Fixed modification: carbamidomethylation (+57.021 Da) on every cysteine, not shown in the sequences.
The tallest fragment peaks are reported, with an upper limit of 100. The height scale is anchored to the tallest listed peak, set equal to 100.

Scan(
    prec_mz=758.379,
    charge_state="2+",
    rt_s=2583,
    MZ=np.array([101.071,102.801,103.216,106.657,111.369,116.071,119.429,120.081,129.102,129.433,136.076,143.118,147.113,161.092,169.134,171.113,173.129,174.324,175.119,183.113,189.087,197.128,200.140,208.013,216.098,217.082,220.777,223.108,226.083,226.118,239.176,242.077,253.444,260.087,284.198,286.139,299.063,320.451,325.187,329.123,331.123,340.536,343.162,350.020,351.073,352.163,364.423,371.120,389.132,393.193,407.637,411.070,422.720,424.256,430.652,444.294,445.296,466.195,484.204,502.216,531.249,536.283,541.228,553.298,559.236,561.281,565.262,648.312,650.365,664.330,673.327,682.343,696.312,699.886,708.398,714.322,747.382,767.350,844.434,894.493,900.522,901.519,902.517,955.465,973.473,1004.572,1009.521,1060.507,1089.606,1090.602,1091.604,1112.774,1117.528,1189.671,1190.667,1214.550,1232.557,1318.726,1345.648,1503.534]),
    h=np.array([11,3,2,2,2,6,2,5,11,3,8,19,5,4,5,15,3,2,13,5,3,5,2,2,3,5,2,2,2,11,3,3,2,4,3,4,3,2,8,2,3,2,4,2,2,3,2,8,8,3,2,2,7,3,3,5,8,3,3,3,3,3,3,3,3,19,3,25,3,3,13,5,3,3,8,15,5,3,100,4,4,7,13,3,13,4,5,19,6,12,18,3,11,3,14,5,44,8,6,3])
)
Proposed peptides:
1. GILN(+0.98)GSEPVSPASMR (near certain)
Mods: deamidation on N4 | Formula: C63H106N18O23S | Intensity explained: 52% | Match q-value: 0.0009 | Precursor neutral mass: 1514.743 Da | Order not fixed by the main ion series: G1-I2, P11-A12, S13-M14
Assigned peaks: 143.118: a2, 169.134: internal PV-CO, 171.113: b2, 175.119: y1, 189.087: internal SE-CO, 197.128: internal PV, 217.082: internal SE, 242.077: internal N(+0.98)GS-H2O, 260.087: internal N(+0.98)GS, 284.198: b3, 286.139: internal LN(+0.98)G, 343.162: internal SPAS, 389.132: internal N(+0.98)GSE, 393.193: y3, 422.720: y8++, 561.281: y5, 648.312: y6, 673.327: y13++, 747.382: y7, 844.434: y8, 955.465: b10, 973.473: y9, 1060.507: y10, 1117.528: y11, 1214.550: y12-H2O, 1232.557: y12, 1345.648: y13

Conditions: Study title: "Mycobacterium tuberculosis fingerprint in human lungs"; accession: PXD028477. Organisms in this study: Homo sapiens and Mycobacterium tuberculosis H37Rv. Sample conditions: material: exhaled breath condensate; extract: total protein, trypsin digest. enzyme=trypsin. For these measurements the instrument was Q Exactive HF-X.